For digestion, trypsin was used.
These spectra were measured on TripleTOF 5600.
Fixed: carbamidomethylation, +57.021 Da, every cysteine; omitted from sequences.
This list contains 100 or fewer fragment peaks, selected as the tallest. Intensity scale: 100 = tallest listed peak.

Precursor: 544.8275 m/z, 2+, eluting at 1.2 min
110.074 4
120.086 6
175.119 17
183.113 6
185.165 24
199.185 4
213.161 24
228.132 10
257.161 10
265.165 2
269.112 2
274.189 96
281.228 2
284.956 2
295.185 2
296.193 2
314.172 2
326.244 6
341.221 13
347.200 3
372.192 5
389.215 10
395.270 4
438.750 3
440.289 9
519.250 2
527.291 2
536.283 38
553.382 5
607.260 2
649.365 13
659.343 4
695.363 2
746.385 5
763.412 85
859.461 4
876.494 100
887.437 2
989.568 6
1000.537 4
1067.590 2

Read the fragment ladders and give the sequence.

Given a precursor m/z of 544.8275 and a charge of 2+, the neutral mass equals 1087.640 Da.

The y series goes from the C-terminus, and its starting value is water plus a proton (19.018):
y1 175.119: +156.101 = R
y2 274.189: +99.070 = V
y3 389.215: +115.026 = D
y4 536.283: +147.068 = F
y5 649.365: +113.082 = L/I
y6 763.412: +114.047 = N
y7 876.494: +113.082 = L/I
y8 989.568: +113.074 = L/I
Subtract the last y ion from the whole peptide (MH+): 99.08 = V

b ladder from the N-terminus, baseline proton = 1.007:
b2 213.161: +212.154 = a gap (could be L/I + V, in either order)
b3 326.244: +113.083 = L/I
b4 440.289: +114.045 = N

Peptide match VLLNIFDVR; calc. mass 1087.639 Da. The mass differences alone cannot distinguish L from I.

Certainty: 99%
Fragment ions:
175.12: y1
185.17: a2
213.16: b2
228.13: int LN
257.16: y2-NH3
274.19: y2
326.24: b3
341.22: int LLN
372.19: y3-NH3
389.22: y3
438.75: y7++
440.29: b4
519.25: y4-NH3
536.28: y4
649.37: y5
746.39: y6-NH3
763.41: y6
859.46: y7-NH3
876.49: y7
989.57: y8